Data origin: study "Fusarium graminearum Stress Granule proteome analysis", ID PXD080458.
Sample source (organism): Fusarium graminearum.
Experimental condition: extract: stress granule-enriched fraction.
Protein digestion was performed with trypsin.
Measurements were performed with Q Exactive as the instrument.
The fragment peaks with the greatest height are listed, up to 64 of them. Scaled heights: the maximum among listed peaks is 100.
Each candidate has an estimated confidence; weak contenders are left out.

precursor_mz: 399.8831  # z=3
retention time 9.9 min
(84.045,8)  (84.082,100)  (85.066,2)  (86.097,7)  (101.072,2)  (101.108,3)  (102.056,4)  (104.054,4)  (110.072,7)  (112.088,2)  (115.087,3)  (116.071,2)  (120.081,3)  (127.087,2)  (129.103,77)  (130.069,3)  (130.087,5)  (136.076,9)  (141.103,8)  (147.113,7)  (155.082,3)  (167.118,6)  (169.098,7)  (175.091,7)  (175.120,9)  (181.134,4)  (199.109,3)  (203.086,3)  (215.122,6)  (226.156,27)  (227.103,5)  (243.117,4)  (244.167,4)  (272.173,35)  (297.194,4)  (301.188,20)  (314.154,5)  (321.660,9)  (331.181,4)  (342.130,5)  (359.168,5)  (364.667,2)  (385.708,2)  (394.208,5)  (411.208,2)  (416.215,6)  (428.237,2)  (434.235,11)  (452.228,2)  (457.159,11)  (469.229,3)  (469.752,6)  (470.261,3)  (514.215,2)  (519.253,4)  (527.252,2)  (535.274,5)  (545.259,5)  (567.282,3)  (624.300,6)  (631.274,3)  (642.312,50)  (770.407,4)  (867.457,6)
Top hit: KMAPKPEDGPK
Conf.: almost certain
Other possibilities: none in contention
Formula: C52H88N14O16S; Mass error: +4.3 ppm; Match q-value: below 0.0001; From protein: precorrin-2 dehydrogenase (FUG_LOCUS416612, A0A2H3GBL6); Location: 223-233; Taxon: Gibberella zeae; Precursor neutral mass: 1196.627 Da; Residues whose order the peaks leave open: none
Assigned peaks:
m/z 84.045: E-H2O immonium
m/z 84.082: K-NH3 immonium
m/z 101.108: a(1)
m/z 102.056: E immonium
m/z 104.054: M immonium
m/z 129.103: y(1)-H2O
m/z 130.087: y(1)-NH3
m/z 147.113: y(1)
m/z 226.156: y(2)-H2O
m/z 243.117: b(2)-NH3
m/z 244.167: y(2)
m/z 297.194: internal APK
m/z 301.188: y(3)
m/z 314.154: b(3)-NH3
m/z 321.660: y(6)^2
m/z 331.181: b(3)
m/z 342.130: internal PED
m/z 385.708: y(7)^2
m/z 394.208: precursor-NH3^3
m/z 411.208: b(4)-NH3
m/z 416.215: y(4)
m/z 428.237: b(4)
m/z 434.235: y(8)^2
m/z 469.229: b(9)-NH3^2
m/z 469.752: y(9)^2
m/z 527.252: y(5)-H2O
m/z 535.274: y(10)^2
m/z 545.259: y(5)
m/z 567.282: internal PKPED
m/z 624.300: y(6)-H2O
m/z 642.312: y(6)
m/z 770.407: y(7)
m/z 867.457: y(8)